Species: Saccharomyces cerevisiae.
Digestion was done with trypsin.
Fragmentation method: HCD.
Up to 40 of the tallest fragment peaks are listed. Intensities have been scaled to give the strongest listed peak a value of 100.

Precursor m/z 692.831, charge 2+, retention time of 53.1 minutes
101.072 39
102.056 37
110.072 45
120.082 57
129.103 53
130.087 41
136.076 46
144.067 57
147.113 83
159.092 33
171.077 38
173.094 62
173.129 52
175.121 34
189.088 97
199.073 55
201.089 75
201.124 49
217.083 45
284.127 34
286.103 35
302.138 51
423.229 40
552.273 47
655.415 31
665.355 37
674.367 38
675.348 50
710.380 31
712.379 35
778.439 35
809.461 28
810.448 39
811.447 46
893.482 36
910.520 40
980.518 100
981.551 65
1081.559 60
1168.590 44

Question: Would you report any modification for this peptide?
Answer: No modification to report.

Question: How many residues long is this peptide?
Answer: 12 residues in total.

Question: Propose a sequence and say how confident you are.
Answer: {"DTSTSDLLEFEK": "99%"}

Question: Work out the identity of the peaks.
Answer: 102.056 = imm(E) | 120.082 = imm(F) | 129.103 = y1-H2O | 130.087 = y1-NH3 | 147.113 = y1 | 189.088 = a2 | 199.073 = b2-H2O | 217.083 = b2 | 286.103 = b3-H2O | 423.229 = y3 | 552.273 = y4 | 665.355 = y5 | 778.439 = y6 | 893.482 = y7 | 980.518 = y8 | 1081.559 = y9 | 1168.590 = y10